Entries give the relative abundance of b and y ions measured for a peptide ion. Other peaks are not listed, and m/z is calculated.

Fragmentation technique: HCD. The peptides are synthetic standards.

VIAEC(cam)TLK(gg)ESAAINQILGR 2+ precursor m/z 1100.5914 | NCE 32
* (1171.643 100) y11
* (1042.600 93) y10
* (700.410 52) y6
* (1413.781 51) y12
* (884.531 46) y8
* (345.224 43) y3
* (213.160 35) b2
* (232.140 34) y2
* (813.494 30) y7
* (955.568 28) y9
* (175.119 21) y1
* (1526.865 19) y13
* (458.309 18) y4
* (413.239 17) b4
* (674.318 15) b6
* (284.197 12) b3
* (586.367 10) y5

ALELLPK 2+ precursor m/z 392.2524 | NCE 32
* (244.166 100) y2
* (599.376 26) y5
* (185.128 17) b2
* (357.250 11) y3
* (147.113 9) y1
* (470.334 9) y4
* (314.171 4) b3
* (712.460 4) y6

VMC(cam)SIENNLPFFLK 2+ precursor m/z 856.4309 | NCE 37
* (651.386 100) y5
* (407.265 30) y3
* (231.116 26) b2
* (147.113 21) y1
* (260.197 20) y2
* (1121.599 18) y9
* (391.147 12) b3
* (764.471 10) y6
* (992.556 10) y8
* (554.334 9) y4
* (878.513 7) y7
* (1321.715 7) y11
* (478.179 4) b4
* (1234.683 4) y10
* (1481.746 3) y12
* (591.263 1) b5

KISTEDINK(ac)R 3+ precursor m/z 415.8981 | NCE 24
* (459.267 100) y3
* (674.336 60) b6
* (345.224 19) y2
* (687.378 16) y5
* (572.352 15) y4
* (175.119 9) y1
* (559.309 9) b5
* (242.186 6) b2
* (430.266 6) b4
* (286.679 5) y4^2+
* (230.137 1) y3^2+
* (329.218 1) b3
* (337.671 1) b6^2+
* (787.420 1) b7

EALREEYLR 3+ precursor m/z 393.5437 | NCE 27
* (433.230 100) y6^2+
* (451.266 81) y3
* (489.772 69) y7^2+
* (288.203 46) y2
* (175.119 30) y1
* (525.291 23) y8^2+
* (709.352 16) y5
* (580.309 12) y4
* (226.137 3) y3^2+
* (201.087 2) b2

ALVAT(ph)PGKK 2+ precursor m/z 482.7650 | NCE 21
* (780.402 100) y7
* (390.704 81) y7^2+
* (681.333 74) y6
* (185.128 59) b2
* (429.282 30) y4
* (284.197 22) b3
* (447.246 18) y8^2+
* (610.296 14) y5
* (147.113 6) y1
* (355.234 5) b4
* (818.417 5) b8
* (536.248 3) b5
* (275.208 1) y2
* (893.486 1) y8